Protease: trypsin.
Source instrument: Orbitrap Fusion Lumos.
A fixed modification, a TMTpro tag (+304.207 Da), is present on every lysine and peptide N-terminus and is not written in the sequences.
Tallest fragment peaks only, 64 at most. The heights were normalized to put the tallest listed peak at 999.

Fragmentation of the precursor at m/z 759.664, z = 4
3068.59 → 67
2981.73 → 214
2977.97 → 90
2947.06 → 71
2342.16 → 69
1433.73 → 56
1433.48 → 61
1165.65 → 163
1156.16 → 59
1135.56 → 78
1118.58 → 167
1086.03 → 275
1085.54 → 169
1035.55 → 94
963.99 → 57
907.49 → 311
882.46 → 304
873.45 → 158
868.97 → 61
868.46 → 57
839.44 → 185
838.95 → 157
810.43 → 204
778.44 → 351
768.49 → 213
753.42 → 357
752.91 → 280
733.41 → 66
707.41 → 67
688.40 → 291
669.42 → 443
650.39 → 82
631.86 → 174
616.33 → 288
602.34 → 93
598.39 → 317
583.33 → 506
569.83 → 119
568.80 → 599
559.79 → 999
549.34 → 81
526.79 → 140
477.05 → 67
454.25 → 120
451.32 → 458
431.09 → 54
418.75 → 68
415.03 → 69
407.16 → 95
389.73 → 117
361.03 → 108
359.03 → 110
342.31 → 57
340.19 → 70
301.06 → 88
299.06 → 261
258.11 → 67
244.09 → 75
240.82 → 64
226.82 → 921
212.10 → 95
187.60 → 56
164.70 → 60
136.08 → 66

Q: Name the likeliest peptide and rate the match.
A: RFLDESLPLENGSYQDVVAFK
Match confidence: 99%
Other candidates: none in contention

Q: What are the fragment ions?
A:
  136.08 imm(Y)
  340.19 internal PLE
  407.16 internal YQD
  418.75 b4 2+
  451.32 y1
  526.79 b6 2+
  583.33 b7 2+
  598.39 y2
  631.86 b8 2+
  669.42 y3
  688.40 b9 2+
  752.91 b10 2+
  753.42 b10 2+ isotope
  768.49 y4
  873.45 b13-NH3 2+
  1035.55 b6-NH3
  1165.65 b7